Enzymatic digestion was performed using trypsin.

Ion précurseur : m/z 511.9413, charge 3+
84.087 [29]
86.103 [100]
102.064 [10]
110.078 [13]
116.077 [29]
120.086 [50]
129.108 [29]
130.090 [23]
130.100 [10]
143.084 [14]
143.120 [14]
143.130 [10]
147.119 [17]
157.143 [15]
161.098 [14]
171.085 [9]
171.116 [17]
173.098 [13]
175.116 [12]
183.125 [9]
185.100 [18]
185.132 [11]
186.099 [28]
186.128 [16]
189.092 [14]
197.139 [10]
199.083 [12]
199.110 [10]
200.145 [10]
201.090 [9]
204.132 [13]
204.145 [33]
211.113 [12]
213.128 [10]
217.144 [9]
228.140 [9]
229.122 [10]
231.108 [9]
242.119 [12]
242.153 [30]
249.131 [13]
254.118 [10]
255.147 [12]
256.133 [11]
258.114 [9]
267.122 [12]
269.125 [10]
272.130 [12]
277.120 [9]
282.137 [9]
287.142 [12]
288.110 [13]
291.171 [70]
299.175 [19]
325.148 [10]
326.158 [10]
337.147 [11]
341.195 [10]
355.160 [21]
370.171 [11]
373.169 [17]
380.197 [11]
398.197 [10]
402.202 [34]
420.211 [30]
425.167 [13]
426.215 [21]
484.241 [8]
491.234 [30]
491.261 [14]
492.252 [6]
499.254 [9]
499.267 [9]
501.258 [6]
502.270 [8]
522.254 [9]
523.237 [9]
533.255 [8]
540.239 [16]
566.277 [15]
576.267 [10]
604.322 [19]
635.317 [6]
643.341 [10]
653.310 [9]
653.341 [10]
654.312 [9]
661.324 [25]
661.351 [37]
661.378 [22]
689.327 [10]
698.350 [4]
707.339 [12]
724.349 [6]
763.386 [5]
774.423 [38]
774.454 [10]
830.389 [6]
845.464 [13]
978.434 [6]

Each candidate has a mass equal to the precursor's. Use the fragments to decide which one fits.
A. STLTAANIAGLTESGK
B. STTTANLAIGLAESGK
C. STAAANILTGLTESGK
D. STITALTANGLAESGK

Answer: B
Tally of matched b and y ions: 4 for A, 11 for B, 5 for C and 7 for D.

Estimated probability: 0.99
Assigned peaks:
ion	m/z
y(2)	204.132
y(3)	291.171
y(4)	420.211
y(5)	491.234
y(6)	604.322
y(7)	661.351
y(8)	774.423
y(9)	845.464
b(2)	189.092
b(6)	576.267
b(7)	689.327
y(1)-NH3	130.090
y(4)-H2O	402.202
y(7)-H2O	643.341
b(3)-H2O	272.130
b(4)-H2O	373.169
a(2)	161.098